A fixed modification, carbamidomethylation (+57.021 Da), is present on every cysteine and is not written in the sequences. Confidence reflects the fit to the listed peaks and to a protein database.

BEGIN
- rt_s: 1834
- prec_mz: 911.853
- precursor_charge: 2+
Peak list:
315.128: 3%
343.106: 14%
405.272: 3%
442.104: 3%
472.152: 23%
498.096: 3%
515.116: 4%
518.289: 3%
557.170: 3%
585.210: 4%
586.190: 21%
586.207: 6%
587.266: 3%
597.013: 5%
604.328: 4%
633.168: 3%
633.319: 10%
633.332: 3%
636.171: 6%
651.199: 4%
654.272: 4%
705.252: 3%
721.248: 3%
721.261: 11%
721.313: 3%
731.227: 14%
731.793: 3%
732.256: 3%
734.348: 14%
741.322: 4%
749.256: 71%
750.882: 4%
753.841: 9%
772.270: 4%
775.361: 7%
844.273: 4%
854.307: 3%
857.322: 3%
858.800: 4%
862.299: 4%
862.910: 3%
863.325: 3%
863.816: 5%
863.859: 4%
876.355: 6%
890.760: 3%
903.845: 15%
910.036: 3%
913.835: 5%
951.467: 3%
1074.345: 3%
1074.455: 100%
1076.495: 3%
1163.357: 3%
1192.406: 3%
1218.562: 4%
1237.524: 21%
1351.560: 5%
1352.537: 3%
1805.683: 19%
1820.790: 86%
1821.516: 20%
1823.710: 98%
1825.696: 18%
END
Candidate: VY[Phospho]ENYPTY[Phospho]DLTER [99%]
Modifications: phosphorylation on Y2 and phosphorylation on Y8 | Share of listed intensity explained: 39% | Bonds covered: 7 of 12 | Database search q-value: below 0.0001 | Source protein: Protein DEK (DEK, P35659) | Protein positions: 350-362 | Taxon: Homo sapiens | Residues whose order the peaks leave open: V1-Y2, P6-T7, L10-R13
Annotated peaks: b2 (343.106); b3 (472.152); y4 (518.289); PTY[Phospho]D internal (557.170); b4 (586.190); y5 (633.319); a5 (721.261); y11-H2O^2 (731.793); b5 (749.256); y6 (876.355); y8 (1074.455); y9 (1237.524); y10 (1351.560)

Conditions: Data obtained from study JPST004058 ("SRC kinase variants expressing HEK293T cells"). The sample was obtained from Homo sapiens. Lysate digested with EasyPep Mini kit; phosphopeptides enriched with High-Select TiO2 kit; LC-MS/MS. The proteins underwent trypsin digestion.